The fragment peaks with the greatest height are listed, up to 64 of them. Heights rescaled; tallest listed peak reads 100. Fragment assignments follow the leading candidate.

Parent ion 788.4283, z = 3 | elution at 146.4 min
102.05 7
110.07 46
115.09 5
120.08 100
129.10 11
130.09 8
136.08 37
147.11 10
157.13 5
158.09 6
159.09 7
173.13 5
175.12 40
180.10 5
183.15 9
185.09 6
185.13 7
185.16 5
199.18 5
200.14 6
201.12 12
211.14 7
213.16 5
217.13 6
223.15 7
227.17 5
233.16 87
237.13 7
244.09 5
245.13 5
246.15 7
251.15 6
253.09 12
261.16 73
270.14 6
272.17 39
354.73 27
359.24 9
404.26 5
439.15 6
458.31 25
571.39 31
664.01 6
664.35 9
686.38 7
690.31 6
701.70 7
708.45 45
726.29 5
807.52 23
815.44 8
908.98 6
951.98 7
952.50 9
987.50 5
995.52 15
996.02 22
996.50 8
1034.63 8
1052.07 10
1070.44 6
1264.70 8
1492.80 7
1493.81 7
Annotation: 175.12 = y1, 246.15 = y2, 359.24 = y3, 458.31 = y4, 571.39 = y5, 708.45 = y6, 354.73 = y6(2+), 807.52 = y7, 404.26 = y7(2+), 815.44 = y14(2+), 995.52 = y18(2+), 1052.07 = y19(2+), 701.70 = y19(3+), 261.16 = b2, 158.09 = y1-NH3, 233.16 = a2, 157.13 = internal-LA-CO, 173.13 = internal-IS-CO, 185.13 = internal-LA, 185.16 = internal-IV-CO, 201.12 = internal-IS, 213.16 = internal-IV, 223.15 = internal-HI-CO, 237.13 = internal-VH, 244.09 = internal-EN, 251.15 = internal-HI, 253.09 = internal-HD, 439.15 = internal-GEHD, 102.05 = immonium E, 110.07 = immonium H, 120.08 = immonium F, 996.02 = y18(2+)+i
Peptide matches:
1. IFISSGEHDLTENIVHIVLAR, probability 0.99
Mods: none
Precursor error: -0.6 ppm
Cleavages seen: 10 of 20
Measured neutral mass: 2362.263 Da

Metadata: Peptides were produced with trypsin as the protease. MS/MS on Q Exactive, fragmentation by HCD.